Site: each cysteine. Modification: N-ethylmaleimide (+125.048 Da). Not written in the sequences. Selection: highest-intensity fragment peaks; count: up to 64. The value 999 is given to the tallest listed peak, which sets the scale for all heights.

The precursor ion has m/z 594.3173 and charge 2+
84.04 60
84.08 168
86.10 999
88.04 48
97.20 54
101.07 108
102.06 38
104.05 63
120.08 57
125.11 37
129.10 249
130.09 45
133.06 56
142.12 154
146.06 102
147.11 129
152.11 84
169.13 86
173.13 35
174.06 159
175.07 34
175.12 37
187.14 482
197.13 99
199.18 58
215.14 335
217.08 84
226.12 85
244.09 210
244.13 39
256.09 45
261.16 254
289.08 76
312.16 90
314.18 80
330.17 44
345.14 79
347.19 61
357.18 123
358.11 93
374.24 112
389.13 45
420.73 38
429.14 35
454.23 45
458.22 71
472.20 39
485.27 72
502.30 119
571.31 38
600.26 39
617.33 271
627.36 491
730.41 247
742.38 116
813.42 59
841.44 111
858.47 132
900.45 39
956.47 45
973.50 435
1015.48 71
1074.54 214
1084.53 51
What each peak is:
m/z 147.11: y1
m/z 261.16: y2
m/z 374.24: y3
m/z 502.30: y4
m/z 617.33: y5
m/z 730.41: y6
m/z 858.47: y7
m/z 973.50: y8
m/z 1074.54: y9
m/z 215.14: b2
m/z 330.17: b3
m/z 458.22: b4
m/z 571.31: b5
m/z 129.10: y1-H2O
m/z 130.09: y1-NH3
m/z 244.13: y2-NH3
m/z 485.27: y4-NH3
m/z 841.44: y7-NH3
m/z 420.73: y7-H2O++
m/z 956.47: y8-NH3
m/z 197.13: b2-H2O
m/z 312.16: b3-H2O
m/z 187.14: a2
m/z 217.08: int TD
m/z 244.09: int DQ
m/z 345.14: int TDQ
m/z 357.18: int DQL
m/z 472.20: int DQLD
m/z 84.04: immonium Q-NH3
m/z 84.08: immonium K-NH3
m/z 86.10: immonium L/I
m/z 88.04: immonium D
m/z 101.07: immonium Q
Shortlist:
#1 LTDQLDQLNK | 99%
Mods: none
Theoretical neutral mass: 1186.6194 Da
Intensity explained: 69%
Cleavages seen: 9 of 9
Source protein: Myosin-4 (unc-54, P02566)
Protein positions: 1212-1221
Organism: Caenorhabditis elegans
Termini: one end was not made by the enzyme
Order not shown by the fragments: none

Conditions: The sample derives from Caenorhabditis elegans. Recorded for this sample: material: whole worms; genotype: wild type; time: day 5 of adulthood; extract: diGly (K-ε-GG) peptide enrichment; treatment: vector RNAi (control). Digested with trypsin. Tandem mass spectra were obtained on Q Exactive HF by means of HCD fragmentation.